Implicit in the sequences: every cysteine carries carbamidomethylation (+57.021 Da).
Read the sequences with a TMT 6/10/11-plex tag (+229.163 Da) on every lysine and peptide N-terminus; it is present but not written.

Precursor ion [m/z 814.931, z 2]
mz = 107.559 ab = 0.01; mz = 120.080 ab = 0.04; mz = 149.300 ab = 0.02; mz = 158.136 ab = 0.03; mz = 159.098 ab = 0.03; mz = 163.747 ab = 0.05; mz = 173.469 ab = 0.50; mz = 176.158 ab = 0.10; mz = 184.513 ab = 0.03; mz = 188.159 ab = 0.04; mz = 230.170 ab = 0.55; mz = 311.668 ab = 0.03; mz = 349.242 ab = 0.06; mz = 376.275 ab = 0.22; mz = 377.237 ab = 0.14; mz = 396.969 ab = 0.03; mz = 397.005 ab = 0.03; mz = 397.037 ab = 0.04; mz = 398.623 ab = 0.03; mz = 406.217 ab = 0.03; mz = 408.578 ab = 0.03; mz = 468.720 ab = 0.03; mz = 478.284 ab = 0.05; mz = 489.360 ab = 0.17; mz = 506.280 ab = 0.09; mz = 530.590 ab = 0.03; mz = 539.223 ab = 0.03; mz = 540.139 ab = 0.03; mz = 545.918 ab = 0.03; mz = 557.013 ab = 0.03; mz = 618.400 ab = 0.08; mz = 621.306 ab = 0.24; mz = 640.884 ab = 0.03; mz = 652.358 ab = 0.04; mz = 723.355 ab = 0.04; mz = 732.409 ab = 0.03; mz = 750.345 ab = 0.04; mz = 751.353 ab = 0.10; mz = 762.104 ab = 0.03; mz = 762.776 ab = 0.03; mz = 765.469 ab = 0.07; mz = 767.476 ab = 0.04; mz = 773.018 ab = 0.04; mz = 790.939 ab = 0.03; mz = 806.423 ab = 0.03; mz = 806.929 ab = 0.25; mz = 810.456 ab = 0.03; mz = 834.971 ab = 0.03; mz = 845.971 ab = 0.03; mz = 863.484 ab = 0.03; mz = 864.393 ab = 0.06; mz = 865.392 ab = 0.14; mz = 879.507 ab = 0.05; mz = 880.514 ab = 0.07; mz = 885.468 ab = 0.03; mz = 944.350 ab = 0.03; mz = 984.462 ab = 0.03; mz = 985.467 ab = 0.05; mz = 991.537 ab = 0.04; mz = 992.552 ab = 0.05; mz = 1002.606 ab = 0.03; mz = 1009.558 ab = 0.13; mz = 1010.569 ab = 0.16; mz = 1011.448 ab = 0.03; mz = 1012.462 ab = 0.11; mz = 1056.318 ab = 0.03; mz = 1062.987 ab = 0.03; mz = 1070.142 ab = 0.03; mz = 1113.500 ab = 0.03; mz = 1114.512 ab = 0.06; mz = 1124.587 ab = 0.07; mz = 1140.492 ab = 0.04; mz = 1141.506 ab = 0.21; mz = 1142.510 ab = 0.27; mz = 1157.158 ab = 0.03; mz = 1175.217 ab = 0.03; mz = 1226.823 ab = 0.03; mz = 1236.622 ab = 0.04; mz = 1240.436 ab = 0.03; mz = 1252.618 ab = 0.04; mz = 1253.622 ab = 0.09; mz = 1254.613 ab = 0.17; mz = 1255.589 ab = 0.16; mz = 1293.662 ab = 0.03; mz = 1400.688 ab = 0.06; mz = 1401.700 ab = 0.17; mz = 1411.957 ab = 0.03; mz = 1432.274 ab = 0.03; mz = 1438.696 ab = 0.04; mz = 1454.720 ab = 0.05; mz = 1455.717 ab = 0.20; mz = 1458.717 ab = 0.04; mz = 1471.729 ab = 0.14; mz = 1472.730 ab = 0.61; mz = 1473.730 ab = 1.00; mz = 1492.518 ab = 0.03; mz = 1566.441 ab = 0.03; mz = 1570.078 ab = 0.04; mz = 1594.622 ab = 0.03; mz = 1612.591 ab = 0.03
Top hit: FEDENFELK - secure
Molecular formula: C69[13C]8H115N13[15N]2O23 | Theoretical neutral mass: 1627.8499 Da | Intensity explained: 23% | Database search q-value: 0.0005 | Residues the ladder does not order: none
Peak annotations:
imm. F 120.080
cleaved tag 230.170
a1 349.242
y1 376.275
b1 377.237
a2 478.284
y2 489.360
b2 506.280
y3 618.400
b3 621.306
b4 750.345
y4 765.469
precursor-NH3^2 806.423
b5 864.393
y5 879.507
y6-NH3 991.537
b6 1011.448
b7 1140.492
y8 1252.618

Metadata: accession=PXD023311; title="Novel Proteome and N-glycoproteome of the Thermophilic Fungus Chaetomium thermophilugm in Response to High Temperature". Material from Thermochaetoides thermophila was analysed. Conditions of this sample: strain: CGMCC 3.17990; material: mycelium; medium: CCM medium; time: 3 days growth; temperature: 30, 50 and 55 °C mixed in one TMT set; fraction: 5. The protein sample was treated with trypsin for digestion. Instrument: Q Exactive Plus (fragmentation by HCD).